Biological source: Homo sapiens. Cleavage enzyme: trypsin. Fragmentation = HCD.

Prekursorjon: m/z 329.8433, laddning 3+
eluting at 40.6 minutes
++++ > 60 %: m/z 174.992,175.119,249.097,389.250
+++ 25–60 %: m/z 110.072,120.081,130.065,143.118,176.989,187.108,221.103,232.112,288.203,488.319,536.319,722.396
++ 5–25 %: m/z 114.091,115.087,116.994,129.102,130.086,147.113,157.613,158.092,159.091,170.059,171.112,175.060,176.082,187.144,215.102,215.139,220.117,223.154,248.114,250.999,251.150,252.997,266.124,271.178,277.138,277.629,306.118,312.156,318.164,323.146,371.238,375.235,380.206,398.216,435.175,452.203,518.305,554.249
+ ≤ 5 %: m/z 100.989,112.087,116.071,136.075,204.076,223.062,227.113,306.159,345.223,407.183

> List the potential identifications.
{"QHWFTIR": "99%"}

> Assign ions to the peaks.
[(175.119, "y1"), (288.203, "y2"), (389.250, "y3"), (536.319, "y4"), (722.396, "y5"), (266.124, "b2"), (452.203, "b3"), (158.092, "y1-NH3"), (271.178, "y2-NH3"), (371.238, "y3-H2O"), (518.305, "y4-H2O"), (248.114, "b2-H2O"), (249.097, "b2-NH3"), (435.175, "b3-NH3"), (187.144, "int. TI-CO"), (215.139, "int. TI"), (110.072, "imm H"), (112.087, "imm R-NH3"), (120.081, "imm F"), (159.091, "imm W")]

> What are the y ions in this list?
y1, y2, y3, y4 and y5.

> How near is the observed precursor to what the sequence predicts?
With a calculated m/z of 329.8435, the error comes to -0.6 ppm.

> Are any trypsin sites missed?
No, none.